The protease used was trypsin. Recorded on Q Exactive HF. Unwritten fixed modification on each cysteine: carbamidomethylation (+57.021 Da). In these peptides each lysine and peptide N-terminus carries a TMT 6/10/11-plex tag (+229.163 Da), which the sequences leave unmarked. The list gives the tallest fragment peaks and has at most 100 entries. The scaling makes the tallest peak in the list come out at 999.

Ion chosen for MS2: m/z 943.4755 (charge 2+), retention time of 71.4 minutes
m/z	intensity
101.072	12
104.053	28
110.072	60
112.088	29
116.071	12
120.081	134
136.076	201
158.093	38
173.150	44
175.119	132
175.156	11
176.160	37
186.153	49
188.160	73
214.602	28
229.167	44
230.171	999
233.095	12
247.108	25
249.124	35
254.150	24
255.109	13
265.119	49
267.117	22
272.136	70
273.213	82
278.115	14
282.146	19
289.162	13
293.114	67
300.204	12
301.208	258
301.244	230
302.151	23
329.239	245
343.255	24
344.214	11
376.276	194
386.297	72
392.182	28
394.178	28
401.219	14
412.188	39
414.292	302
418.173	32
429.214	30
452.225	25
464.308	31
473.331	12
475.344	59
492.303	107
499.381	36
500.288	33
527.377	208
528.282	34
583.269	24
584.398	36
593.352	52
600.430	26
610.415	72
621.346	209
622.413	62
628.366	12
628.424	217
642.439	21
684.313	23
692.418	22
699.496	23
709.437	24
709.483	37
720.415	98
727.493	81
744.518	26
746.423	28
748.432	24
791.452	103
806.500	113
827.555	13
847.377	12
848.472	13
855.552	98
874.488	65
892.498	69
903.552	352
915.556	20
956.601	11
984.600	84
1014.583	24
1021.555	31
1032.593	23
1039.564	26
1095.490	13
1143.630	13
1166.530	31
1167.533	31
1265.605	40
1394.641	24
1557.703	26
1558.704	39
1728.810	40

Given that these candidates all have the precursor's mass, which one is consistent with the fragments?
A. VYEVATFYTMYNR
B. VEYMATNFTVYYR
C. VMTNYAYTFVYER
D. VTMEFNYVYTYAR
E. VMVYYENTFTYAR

Select A (VYEVATFYTMYNR).

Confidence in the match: 0.99
Ions assigned: 230.171 is intact tag, 329.239 is b1, 301.244 is a1, 621.346 is b3, 136.076 is Y immonium, 120.081 is F immonium, 175.119 is y1, 492.303 is b2, 791.452 is b5, 720.415 is b4, 272.136 is y2-NH3, 892.498 is b6, 874.488 is b6-H2O, 593.352 is a3, 1265.605 is y10, 1558.704 is y12 13C, 412.188 is int. TFY, 158.093 is y1-NH3, 1021.555 is b7-H2O, 1167.533 is y9 13C, 464.308 is a2, 1166.530 is y9, 112.088 is R-NH3 immonium, 394.178 is int. TFY-H2O, 104.053 is M immonium, 392.182 is int. YEV, 1039.564 is b7, 1557.703 is y12, 452.225 is y3, 1394.641 is y11, 583.269 is y4, 684.313 is y5, 692.418 is a4, 289.162 is y2, 1095.490 is y8, 847.377 is y6
Probable co-eluting peptide: ALLTVQEPPSFVK (2+), giving 376.276 is y1, 414.292 is b2, 475.344 is y2, 527.377 is b3, 622.413 is y3, 628.424 is b4, 727.493 is b5, 806.500 is y5, 855.552 is b6, 903.552 is y6, 984.600 is b7, 1032.593 is y7